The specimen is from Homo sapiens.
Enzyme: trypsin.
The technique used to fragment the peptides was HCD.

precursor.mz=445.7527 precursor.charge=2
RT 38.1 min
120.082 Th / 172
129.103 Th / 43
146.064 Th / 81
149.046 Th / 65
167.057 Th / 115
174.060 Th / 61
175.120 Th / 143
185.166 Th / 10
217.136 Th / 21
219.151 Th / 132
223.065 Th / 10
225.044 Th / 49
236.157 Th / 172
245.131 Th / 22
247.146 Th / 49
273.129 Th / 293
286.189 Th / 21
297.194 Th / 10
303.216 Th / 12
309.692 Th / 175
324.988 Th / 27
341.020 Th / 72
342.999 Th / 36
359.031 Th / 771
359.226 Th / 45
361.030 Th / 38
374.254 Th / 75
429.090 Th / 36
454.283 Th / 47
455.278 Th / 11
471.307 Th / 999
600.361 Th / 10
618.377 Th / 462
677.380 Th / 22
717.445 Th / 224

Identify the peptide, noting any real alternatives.
1. [Acetyl]-MVFPAKR: 99%

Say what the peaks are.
{"y1": 175.120, "y2": 303.216, "y3": 374.254, "y4": 471.307, "y4++": 236.157, "y5": 618.377, "y5++": 309.692, "y6": 717.445, "y6++": 359.226, "b1": 174.060, "b2": 273.129, "y2-NH3": 286.189, "y4-NH3": 454.283, "a1": 146.064, "a2": 245.131, "int VF-CO": 219.151, "int VF": 247.146, "int PAK": 297.194, "Imm-F": 120.082}

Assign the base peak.
The ion y4 gives the peak at m/z 471.307; it corresponds to the last 4 residues (PAKR), charge 1+.